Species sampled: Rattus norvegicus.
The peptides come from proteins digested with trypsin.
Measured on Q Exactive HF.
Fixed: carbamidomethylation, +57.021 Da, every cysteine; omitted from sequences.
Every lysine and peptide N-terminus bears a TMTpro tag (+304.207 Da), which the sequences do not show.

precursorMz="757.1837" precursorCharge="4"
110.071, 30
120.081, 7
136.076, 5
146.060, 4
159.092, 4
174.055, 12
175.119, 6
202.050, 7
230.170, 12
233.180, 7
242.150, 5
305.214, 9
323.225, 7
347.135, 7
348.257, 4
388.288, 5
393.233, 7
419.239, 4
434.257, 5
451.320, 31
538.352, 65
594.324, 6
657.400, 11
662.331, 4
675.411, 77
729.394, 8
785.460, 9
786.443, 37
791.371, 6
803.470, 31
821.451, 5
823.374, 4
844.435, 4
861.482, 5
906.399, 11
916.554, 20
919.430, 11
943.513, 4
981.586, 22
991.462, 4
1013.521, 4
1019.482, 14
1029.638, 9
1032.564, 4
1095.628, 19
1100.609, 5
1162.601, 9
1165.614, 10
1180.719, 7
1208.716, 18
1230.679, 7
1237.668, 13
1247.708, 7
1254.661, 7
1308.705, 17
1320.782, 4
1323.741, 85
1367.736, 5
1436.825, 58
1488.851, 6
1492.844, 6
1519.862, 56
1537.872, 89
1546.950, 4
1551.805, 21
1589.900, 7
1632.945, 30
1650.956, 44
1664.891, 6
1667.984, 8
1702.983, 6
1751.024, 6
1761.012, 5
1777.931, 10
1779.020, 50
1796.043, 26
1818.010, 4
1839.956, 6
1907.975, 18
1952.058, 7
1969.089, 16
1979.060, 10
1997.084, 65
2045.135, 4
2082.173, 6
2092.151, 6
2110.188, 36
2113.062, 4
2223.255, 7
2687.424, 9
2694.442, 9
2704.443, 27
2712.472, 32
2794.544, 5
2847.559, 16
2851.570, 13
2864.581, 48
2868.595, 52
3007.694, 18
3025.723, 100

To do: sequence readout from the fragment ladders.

With a charge of 4+, the precursor at m/z 757.1837 amounts to 3024.706 Da as a neutral molecule.

For the y series, read from the C-terminus and start from water plus a proton (19.018):
y1 451.320: +432.302 = K(+304.21)
y2 538.352: +87.032 = S
y3 675.411: +137.059 = H
y4 803.470: +128.059 = Q
y5 916.554: +113.084 = L/I
y6 1029.638: +113.084 = L/I
y? 1247.708: +218.070 = a mass that would fit A + M(+15.99), or M + S
y? 1488.851: +241.143 = a mass that would fit L/I + Q
y? 1589.900: +101.049 = T
y? 1702.983: +113.083 = L/I
y? 1818.010: +115.027 = D
y? 2045.135: +227.125 = a mass that would fit A + R, or L/I + N, or Q + V
Gap from the last y ion to MH+: 980.58 = a gap of unknown composition

b ions in order from the N-terminus, measured from a proton (1.007):
b1 434.257: +433.250 = E with the terminal +304.21
b3 981.586: +547.329 = a mass that would fit D + K(+304.21)
b4 1095.628: +114.042 = N
b5 1208.716: +113.088 = L/I
b6 1323.741: +115.025 = D
b7 1436.825: +113.084 = L/I
b8 1537.872: +101.047 = T
b9 1650.956: +113.084 = L/I
b10 1779.020: +128.064 = Q
b? 1997.084: +218.064 = a mass that would fit A + M(+15.99), or M + S
b? 2223.255: +226.171 = perhaps L/I + L/I

That gives E(547.329 Da)NLDLTLQ(218.064 Da)LLQHSK; these steps do not settle the rest. Read L as L or I.

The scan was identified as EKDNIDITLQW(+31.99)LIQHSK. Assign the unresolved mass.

547.329 Da is K(+304.21)D, whose residues add up to 547.329.
218.064 Da is W(+31.99), whose residues add up to 218.069.
Its calculated mass is 3024.707 Da, and the precursor gives 3024.706.

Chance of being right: 0.90
Identified fragments: 110.071 (Imm-H); 159.092 (Imm-W); 242.150 (internal LQ); 305.214 (cleaved tag); 347.135 (internal QW(+31.99)); 393.233 (y4-H2O++); 434.257 (b1); 451.320 (y1); 538.352 (y2); 657.400 (y3-H2O); 675.411 (y3); 785.460 (y4-H2O); 786.443 (y4-NH3); 803.470 (y4); 916.554 (y5); 981.586 (b3); 1029.638 (y6); 1095.628 (b4); 1180.719 (a5); 1208.716 (b5); 1230.679 (y7-NH3); 1247.708 (y7); 1323.741 (b6); 1436.825 (b7); 1488.851 (y9); 1519.862 (b8-H2O); 1537.872 (b8); 1589.900 (y10); 1632.945 (b9-H2O); 1650.956 (b9); 1702.983 (y11); 1751.024 (a10); 1761.012 (b10-H2O); 1779.020 (b10); 1818.010 (y12); 1969.089 (a11); 1979.060 (b11-H2O); 1997.084 (b11); 2045.135 (y14); 2092.151 (b12-H2O); 2223.255 (b13); 3025.723 (precursor)